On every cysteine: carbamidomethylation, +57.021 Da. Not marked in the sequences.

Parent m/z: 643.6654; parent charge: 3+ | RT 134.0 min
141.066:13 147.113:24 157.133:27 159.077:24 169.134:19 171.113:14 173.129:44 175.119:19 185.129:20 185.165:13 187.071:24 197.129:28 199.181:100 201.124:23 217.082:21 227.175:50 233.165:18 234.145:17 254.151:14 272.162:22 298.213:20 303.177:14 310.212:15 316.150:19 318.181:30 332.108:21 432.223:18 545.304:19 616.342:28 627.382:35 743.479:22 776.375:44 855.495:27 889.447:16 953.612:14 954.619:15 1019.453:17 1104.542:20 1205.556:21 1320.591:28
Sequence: GEETPVIVGSALCALEQR
Match confidence: 0.99
Molecular formula: C81H137N23O29S
Precursor error: +3.6 ppm
Matched intensity: 28%
Bond coverage: 9 of 17
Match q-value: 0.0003
Residues whose order the peaks leave open: G1-E2, E3-V8, G9-A11
Peak assignments:
175.119 → y1
303.177 → y2
432.223 → y3
545.304 → y4
616.342 → y5
776.375 → y6
889.447 → y7
1104.542 → y10
187.071 → b2
159.077 → a2
254.151 → internal-SAL-H2O
272.162 → internal-SAL
310.212 → internal-PVI

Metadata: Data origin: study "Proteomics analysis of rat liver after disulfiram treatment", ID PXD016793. The material is from Rattus norvegicus. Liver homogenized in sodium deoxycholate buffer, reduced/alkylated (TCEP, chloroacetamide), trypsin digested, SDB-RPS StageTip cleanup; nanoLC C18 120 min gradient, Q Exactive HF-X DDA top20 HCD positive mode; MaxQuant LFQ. Experimental condition: strain: Sprague-Dawley; material: liver; treatment: disulfiram; dose: 100 mg/kg body weight; medium: standard diet; time: 12 weeks. Proteins were digested with trypsin. The fragments were produced by HCD.